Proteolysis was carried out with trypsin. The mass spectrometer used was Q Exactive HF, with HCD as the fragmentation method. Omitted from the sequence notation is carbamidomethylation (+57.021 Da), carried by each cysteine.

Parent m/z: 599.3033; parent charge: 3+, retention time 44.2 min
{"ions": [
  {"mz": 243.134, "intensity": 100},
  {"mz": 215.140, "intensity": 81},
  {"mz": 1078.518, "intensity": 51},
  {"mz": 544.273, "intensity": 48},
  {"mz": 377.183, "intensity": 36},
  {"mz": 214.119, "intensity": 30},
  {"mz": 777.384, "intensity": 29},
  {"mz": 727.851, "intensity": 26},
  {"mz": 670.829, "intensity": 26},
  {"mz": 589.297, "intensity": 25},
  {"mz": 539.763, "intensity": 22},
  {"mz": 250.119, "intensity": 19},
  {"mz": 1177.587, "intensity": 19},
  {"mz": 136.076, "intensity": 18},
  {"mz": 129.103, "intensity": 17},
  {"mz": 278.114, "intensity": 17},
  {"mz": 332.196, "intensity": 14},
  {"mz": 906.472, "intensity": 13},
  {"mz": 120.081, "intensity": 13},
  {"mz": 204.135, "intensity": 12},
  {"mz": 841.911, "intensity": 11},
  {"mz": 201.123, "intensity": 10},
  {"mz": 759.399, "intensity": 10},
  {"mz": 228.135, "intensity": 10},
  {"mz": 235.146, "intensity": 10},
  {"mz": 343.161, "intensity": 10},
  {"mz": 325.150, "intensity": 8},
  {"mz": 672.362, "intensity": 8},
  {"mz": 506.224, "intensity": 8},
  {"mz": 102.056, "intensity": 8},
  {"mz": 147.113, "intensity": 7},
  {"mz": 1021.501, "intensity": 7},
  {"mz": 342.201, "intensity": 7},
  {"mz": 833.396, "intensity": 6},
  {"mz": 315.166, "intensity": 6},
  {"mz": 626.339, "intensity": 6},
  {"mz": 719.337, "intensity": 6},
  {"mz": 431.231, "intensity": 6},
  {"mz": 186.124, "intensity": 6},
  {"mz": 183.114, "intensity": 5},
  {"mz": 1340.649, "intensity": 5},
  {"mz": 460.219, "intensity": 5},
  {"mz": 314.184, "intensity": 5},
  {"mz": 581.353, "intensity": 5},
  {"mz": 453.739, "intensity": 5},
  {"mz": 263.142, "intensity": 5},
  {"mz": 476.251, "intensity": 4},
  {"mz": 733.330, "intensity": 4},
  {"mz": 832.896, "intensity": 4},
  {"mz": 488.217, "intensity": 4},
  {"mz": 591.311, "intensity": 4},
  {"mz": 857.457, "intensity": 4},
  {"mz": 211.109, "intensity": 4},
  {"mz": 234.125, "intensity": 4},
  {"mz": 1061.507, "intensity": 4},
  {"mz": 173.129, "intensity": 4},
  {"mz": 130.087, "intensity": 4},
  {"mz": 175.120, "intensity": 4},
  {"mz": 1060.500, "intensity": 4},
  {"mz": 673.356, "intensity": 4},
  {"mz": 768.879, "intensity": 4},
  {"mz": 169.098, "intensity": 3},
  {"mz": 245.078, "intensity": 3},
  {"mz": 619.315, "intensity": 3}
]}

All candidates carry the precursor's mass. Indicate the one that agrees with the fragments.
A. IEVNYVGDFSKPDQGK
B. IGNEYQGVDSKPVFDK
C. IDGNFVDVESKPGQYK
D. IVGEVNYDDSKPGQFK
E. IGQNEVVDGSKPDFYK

The answer is A. Matching the b and y ions to the spectrum gives 20 for A, 2 for B, 2 for C, 5 for D and 2 for E.

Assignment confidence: high, 99%
Fragment matches: 102.056 -> Imm-E, 120.081 -> Imm-F, 129.103 -> y(1)-18, 130.087 -> y(1)-17, 136.076 -> Imm-Y, 147.113 -> y(1), 186.124 -> y(2)-18, 204.135 -> y(2), 214.119 -> int(VN), 215.140 -> a(2), 243.134 -> b(2), 250.119 -> int(NY-28), 278.114 -> int(NY), 314.184 -> y(3)-18, 315.166 -> y(3)-17, 325.150 -> int(EVN-18), 332.196 -> y(3), 342.201 -> b(3), 343.161 -> int(EVN), 377.183 -> int(VNY), 453.739 -> y(8)^2, 476.251 -> int(VNYV), 506.224 -> int(EVNY), 539.763 -> y(10)^2, 544.273 -> y(5), 589.297 -> y(11)^2, 591.311 -> a(5), 619.315 -> b(5), 670.829 -> y(12)^2, 719.337 -> y(13)-17^2, 727.851 -> y(13)^2, 759.399 -> y(7), 768.879 -> y(14)-17^2, 777.384 -> y(14)^2, 832.896 -> y(15)-18^2, 833.396 -> y(15)-17^2, 841.911 -> y(15)^2, 906.472 -> y(8), 1021.501 -> y(9), 1060.500 -> y(10)-18, 1061.507 -> y(10)-18+i, 1078.518 -> y(10), 1177.587 -> y(11), 1340.649 -> y(12)